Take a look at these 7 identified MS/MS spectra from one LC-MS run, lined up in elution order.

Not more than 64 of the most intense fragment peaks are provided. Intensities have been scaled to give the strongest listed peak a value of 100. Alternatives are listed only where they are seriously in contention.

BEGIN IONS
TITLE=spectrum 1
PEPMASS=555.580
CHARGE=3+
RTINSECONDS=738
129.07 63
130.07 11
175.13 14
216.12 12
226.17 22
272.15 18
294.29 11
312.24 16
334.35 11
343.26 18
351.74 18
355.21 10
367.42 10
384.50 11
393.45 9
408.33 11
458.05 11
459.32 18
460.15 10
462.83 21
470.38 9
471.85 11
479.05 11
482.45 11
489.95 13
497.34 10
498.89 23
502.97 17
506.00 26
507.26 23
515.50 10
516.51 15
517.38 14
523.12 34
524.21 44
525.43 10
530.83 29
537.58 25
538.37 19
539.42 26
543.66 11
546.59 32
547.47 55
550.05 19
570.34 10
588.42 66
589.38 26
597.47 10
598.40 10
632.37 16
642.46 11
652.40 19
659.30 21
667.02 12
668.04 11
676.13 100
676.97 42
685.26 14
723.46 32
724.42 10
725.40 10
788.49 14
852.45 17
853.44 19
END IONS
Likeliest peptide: M[Oxidation]GKPSAPQEAEDNM[Oxidation]K (0.99)
Bond coverage: 9 of 14
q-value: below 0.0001
Order taken from the database: M1-K3, P4-A6, M14-K15
Marked peaks:
- y2, 294.29
- y3, 408.33
- y4, 523.12
- y5, 652.40
- y6, 723.46
- y7, 852.45
- y9^2+, 539.42
- y12^2+, 667.02
- b6, 588.42
- b7^2+, 343.26
- b9^2+, 471.85
- y1-H2O, 129.07
- b6-H2O, 570.34
- b6 13C, 589.38
- y6 13C, 724.42

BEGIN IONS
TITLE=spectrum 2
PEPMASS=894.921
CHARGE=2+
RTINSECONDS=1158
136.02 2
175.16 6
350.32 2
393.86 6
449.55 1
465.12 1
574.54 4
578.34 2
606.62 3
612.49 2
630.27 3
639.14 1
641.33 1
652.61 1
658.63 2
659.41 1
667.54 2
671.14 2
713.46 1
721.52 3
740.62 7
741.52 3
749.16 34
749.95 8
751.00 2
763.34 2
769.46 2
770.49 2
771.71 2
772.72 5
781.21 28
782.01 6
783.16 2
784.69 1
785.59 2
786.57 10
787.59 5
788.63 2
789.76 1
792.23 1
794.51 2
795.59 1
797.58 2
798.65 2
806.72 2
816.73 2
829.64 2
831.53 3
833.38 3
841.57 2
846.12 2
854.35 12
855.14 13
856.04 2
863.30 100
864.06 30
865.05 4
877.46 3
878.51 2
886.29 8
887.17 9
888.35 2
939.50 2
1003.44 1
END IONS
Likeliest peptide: IDYGEYM[Oxidation]DKNNVRR (0.99)
Bond coverage: 4 of 13
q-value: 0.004
Order taken from the database: I1-D2, Y3-E5, Y6-D8, K9-R13
Marked peaks:
- y1, 175.16
- y6, 786.57
- y9^2+, 606.62
- y12^2+, 781.21
- Imm-Y, 136.02
- y6 13C, 787.59

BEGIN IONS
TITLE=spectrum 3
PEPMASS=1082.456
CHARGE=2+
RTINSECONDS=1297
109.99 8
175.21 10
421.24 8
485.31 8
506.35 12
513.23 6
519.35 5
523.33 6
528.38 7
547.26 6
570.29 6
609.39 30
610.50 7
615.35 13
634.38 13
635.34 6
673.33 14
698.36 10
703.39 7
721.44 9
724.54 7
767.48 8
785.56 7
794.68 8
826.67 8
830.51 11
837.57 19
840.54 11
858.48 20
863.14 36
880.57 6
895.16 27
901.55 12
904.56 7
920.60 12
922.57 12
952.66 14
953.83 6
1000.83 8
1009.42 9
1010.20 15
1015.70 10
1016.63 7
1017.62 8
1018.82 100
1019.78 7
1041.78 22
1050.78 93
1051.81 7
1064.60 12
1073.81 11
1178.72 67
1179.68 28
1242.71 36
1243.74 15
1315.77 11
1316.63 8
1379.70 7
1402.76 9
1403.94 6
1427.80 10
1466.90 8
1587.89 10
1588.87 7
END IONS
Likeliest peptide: LM[Oxidation]DHGQSHPEDIDM[Oxidation]YSTR (0.99)
Bond coverage: 10 of 17
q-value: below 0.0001
Order taken from the database: L1-M2, P9-D11, I12-D13, M14-T17
Marked peaks:
- y1, 175.21
- y5, 673.33
- y7, 901.55
- y10, 1242.71
- y11, 1379.70
- y12, 1466.90
- y14^2+, 826.67
- y15^2+, 895.16
- y16^2+, 952.66
- b4, 513.23
- b5, 570.29
- b6, 698.36
- b7, 785.56
- b8, 922.57
- b7-H2O, 767.48
- b8-H2O, 904.56
- a4, 485.31
- precursor-H2O^2+, 1073.81
- Imm-H, 109.99
- y10 13C, 1243.74

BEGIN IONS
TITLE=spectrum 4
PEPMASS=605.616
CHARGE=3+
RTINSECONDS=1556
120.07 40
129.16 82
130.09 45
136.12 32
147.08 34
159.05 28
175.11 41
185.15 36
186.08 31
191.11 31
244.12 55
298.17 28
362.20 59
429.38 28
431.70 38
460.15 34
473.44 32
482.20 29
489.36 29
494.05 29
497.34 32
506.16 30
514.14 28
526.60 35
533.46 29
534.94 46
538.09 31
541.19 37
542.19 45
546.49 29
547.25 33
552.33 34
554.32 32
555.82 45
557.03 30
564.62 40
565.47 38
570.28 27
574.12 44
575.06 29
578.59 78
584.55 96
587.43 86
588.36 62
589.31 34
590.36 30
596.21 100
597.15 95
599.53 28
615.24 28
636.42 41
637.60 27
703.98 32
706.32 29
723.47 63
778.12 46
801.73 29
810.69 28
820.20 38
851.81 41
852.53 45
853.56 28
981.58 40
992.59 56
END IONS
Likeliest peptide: IM[Oxidation]REC[Carbamidomethyl]QEESFWKR (0.99)
Bond coverage: 9 of 12
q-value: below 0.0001
Order taken from the database: R3-C5, W11-K12
Marked peaks:
- y1, 175.11
- y3, 489.36
- y4, 636.42
- y5, 723.47
- y6, 852.53
- y7, 981.58
- y11^2+, 778.12
- y12^2+, 851.81
- b5, 706.32
- b7^2+, 482.20
- Imm-F, 120.07
- Imm-W, 159.05
- y6 13C, 853.56

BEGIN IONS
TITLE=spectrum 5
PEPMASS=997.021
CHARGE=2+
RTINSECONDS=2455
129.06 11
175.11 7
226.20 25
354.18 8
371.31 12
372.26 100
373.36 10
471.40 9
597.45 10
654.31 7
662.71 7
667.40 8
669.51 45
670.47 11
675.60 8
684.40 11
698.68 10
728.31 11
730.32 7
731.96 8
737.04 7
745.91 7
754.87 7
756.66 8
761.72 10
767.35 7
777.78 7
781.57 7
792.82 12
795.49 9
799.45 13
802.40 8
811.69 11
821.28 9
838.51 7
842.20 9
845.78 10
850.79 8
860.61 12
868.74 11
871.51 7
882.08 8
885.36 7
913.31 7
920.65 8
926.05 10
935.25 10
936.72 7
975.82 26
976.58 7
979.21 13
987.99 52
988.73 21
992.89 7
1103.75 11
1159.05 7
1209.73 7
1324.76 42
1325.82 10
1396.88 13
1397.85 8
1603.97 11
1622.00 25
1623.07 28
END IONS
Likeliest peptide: KKNPEPWETVDPTVPQK (0.90)
Bond coverage: 6 of 16
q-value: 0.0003
Order taken from the database: K1-N3, P4-E5, P6-V10, P12-T13, P15-K17
Marked peaks:
- y3, 372.26
- y4, 471.40
- y6, 669.51
- y12, 1396.88
- y14, 1623.07
- b3, 371.31
- b5, 597.45
- b10, 1209.73
- b11, 1324.76
- b14, 1622.00
- b14^2+, 811.69
- b14-H2O, 1603.97
- precursor-H2O^2+, 987.99
- y3 13C, 373.36
- y6 13C, 670.47
- b11 13C, 1325.82
- y12 13C, 1397.85

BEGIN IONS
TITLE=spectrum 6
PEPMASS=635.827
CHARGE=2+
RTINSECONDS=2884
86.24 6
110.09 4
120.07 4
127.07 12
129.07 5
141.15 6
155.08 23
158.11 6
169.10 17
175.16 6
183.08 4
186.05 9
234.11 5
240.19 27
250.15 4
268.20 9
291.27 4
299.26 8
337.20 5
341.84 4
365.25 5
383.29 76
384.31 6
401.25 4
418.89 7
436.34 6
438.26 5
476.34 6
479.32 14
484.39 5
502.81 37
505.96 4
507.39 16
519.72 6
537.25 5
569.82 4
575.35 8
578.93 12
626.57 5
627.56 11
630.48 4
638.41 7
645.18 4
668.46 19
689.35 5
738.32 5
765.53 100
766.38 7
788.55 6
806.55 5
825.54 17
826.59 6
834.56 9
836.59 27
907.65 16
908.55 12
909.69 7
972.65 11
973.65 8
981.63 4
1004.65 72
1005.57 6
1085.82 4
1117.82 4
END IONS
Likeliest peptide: NAIM[Oxidation]SYVLTSR (0.90)
Bond coverage: 8 of 10
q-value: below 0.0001
Order taken from the database: S5-Y6, T9-S10
Marked peaks:
- y1, 175.16
- y4, 476.34
- y5, 575.35
- y7, 825.54
- y8, 972.65
- y10^2+, 578.93
- b2, 186.05
- b3, 299.26
- b8, 908.55
- b2-NH3, 169.10
- a9, 981.63
- Imm-L/I, 86.24
- y7 13C, 826.59
- b8 13C, 909.69
- y8 13C, 973.65

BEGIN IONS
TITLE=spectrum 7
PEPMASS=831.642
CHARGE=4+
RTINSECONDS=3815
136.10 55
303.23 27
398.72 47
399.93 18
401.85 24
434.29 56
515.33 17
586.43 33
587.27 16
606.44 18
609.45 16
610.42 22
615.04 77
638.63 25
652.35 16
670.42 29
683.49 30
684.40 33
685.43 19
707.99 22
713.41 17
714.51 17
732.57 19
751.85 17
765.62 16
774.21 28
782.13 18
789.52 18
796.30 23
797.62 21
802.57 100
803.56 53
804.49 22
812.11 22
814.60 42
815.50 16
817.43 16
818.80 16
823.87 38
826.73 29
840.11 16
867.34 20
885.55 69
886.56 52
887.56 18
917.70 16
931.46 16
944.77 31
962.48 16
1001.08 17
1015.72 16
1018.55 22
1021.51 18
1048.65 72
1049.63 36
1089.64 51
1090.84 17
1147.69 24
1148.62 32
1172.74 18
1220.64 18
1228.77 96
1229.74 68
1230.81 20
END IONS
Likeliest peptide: RLEDQATAYVC[Carbamidomethyl]ENQAC[Carbamidomethyl]SVPITDPC[Carbamidomethyl]ELRK (0.99)
Bond coverage: 12 of 27
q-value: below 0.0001
Order taken from the database: R1-A6, Y9-V10, C11-E12, N13-Q14, A15-C16, S17-V18, P19-I20, P23-L26, R27-K28
Marked peaks:
- y2, 303.23
- y6, 802.57
- y6^2+, 401.85
- y7, 917.70
- y8, 1018.55
- y10, 1228.77
- y10^2+, 615.04
- y12^2+, 707.99
- y14^2+, 823.87
- y16^2+, 944.77
- b6, 713.41
- b7, 814.60
- b8, 885.55
- b10, 1147.69
- b14^2+, 840.11
- b9 or b18^2+, 1048.65
- Imm-Y, 136.10
- y6 13C, 803.56
- b7 13C, 815.50
- y10 13C, 1229.74

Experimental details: Digestion of the proteins employed trypsin. Measured on Orbitrap Eclipse. Expect fragment mass errors of up to 0.5 m/z.